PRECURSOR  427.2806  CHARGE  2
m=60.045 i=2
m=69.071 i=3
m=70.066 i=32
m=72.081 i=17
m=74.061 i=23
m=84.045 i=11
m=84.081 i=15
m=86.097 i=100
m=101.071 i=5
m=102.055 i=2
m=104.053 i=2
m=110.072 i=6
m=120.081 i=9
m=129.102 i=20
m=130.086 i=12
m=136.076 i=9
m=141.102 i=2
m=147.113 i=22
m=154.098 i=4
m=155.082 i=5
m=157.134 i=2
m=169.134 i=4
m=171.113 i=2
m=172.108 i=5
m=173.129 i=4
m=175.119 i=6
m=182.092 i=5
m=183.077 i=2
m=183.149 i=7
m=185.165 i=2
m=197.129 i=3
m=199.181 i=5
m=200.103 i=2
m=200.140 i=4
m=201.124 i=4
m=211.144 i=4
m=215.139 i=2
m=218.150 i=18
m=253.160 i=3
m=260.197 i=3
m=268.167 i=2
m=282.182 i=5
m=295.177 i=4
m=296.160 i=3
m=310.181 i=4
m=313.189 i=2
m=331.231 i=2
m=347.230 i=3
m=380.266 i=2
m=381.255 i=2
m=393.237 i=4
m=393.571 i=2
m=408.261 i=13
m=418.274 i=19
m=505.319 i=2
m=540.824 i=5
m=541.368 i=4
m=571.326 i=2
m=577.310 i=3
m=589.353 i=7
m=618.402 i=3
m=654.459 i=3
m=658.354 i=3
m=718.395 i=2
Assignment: QALIPIAK (98%)
Modified residues: none
Formula: C40H72N10O10
Calculated mass: 852.5433 Da
Precursor error: +3.9 ppm
Explained intensity: 67%
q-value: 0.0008
From protein: MAP7 domain-containing protein 3 (MAP7D3, Q8IWC1)
Position in protein: 478-485
Protein's organism: Homo sapiens
Measured neutral mass: 852.547 Da
Order not shown by the fragments: Q1-A2, I4-P5
Fragment ions:
m=60.045 i=2 unknown
m=69.071 i=3 unknown
m=70.066 i=32 immonium P
m=72.081 i=17 unknown
m=74.061 i=23 unknown
m=84.045 i=11 immonium Q-NH3
m=84.081 i=15 immonium K-NH3
m=86.097 i=100 immonium L/I
m=101.071 i=5 a1
m=102.055 i=2 unknown
m=104.053 i=2 unknown
m=110.072 i=6 unknown
m=120.081 i=9 unknown
m=129.102 i=20 y1-H2O
m=130.086 i=12 y1-NH3
m=136.076 i=9 unknown
m=141.102 i=2 unknown
m=147.113 i=22 y1
m=154.098 i=4 unknown
m=155.082 i=5 unknown
m=157.134 i=2 unknown
m=169.134 i=4 unknown
m=171.113 i=2 unknown
m=172.108 i=5 a2
m=173.129 i=4 unknown
m=175.119 i=6 unknown
m=182.092 i=5 b2-H2O
m=183.077 i=2 b2-NH3
m=183.149 i=7 int. IP-CO
m=185.165 i=2 unknown
m=197.129 i=3 unknown
m=199.181 i=5 unknown
m=200.103 i=2 b2
m=200.140 i=4 y2-H2O
m=201.124 i=4 y2-NH3
m=211.144 i=4 int. IP
m=215.139 i=2 unknown
m=218.150 i=18 y2
m=253.160 i=3 unknown
m=260.197 i=3 unknown
m=268.167 i=2 unknown
m=282.182 i=5 int. PIA
m=295.177 i=4 b3-H2O
m=296.160 i=3 b3-NH3
m=310.181 i=4 unknown
m=313.189 i=2 b3
m=331.231 i=2 y3
m=347.230 i=3 unknown
m=380.266 i=2 unknown
m=381.255 i=2 unknown
m=393.237 i=4 unknown
m=393.571 i=2 unknown
m=408.261 i=13 b4-H2O
m=418.274 i=19 precursor-H2O 2+
m=505.319 i=2 b5-H2O
m=540.824 i=5 unknown
m=541.368 i=4 y5
m=571.326 i=2 unknown
m=577.310 i=3 unknown
m=589.353 i=7 unknown
m=618.402 i=3 b6-H2O
m=654.459 i=3 y6
m=658.354 i=3 unknown
m=718.395 i=2 unknown

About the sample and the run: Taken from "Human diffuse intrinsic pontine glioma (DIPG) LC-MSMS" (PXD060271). The sample derives from Homo sapiens. Digested with trypsin. The fragmentation method was HCD, and the measurements were made on Q Exactive HF.